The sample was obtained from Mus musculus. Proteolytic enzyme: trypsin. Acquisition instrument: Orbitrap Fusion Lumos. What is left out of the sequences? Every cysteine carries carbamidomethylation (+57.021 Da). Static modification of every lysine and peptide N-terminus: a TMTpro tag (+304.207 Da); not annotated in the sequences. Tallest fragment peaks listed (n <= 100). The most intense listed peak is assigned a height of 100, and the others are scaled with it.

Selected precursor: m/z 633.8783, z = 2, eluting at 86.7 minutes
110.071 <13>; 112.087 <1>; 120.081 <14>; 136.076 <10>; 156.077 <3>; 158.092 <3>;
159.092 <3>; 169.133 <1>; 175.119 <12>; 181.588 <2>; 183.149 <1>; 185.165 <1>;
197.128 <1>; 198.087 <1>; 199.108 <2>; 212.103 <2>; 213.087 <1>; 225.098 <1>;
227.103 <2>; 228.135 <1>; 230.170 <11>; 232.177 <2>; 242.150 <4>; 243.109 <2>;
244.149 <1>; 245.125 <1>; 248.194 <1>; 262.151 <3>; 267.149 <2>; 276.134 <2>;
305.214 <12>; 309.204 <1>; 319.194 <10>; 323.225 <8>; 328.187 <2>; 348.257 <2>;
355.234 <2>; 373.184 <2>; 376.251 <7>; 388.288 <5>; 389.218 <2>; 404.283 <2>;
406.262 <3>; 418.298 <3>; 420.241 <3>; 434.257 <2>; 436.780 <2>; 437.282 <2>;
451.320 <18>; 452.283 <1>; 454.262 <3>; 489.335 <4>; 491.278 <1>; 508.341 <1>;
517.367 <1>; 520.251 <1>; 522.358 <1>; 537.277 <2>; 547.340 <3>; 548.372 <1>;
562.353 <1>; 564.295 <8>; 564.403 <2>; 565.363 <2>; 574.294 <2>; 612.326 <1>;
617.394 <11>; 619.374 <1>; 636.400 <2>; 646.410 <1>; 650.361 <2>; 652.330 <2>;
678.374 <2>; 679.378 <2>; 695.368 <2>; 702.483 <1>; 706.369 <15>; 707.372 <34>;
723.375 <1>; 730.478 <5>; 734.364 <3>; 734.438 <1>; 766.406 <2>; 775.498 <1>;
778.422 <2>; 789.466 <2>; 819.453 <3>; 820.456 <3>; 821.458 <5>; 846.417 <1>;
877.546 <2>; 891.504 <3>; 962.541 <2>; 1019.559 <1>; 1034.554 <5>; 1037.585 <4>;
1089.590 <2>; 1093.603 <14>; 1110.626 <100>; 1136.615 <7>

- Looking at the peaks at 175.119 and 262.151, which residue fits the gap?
  Difference 87.032, in line with serine (S) (residue mass 87.032).

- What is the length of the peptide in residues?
  Residues: 8.

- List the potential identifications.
  - ALQLFQSR [99%]

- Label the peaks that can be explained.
  Imm-R-NH3 (112.09), Imm-F (120.08), y1-NH3 (158.09), y1 (175.12), y2-NH3 (245.13), y2 (262.15), whole tag (305.21), a1 (348.26), y3-NH3 (373.18), b1 (376.25), b2 (489.34), y4-NH3 (520.25), y4 (537.28), b3 (617.39), y5 (650.36), a4 (702.48), b4 (730.48), y6 (778.42), b5 (877.55), y7 (891.50)

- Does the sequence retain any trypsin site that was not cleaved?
  Zero missed sites.

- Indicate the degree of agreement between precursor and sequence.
  Compared with the calculated m/z (633.8781), the error amounts to +0.3 ppm.

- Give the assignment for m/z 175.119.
  Peak at m/z 175.119, assigned y1: the last residue (R), charge 1+.

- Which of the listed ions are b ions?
  b1, b2, b3, b4 and b5.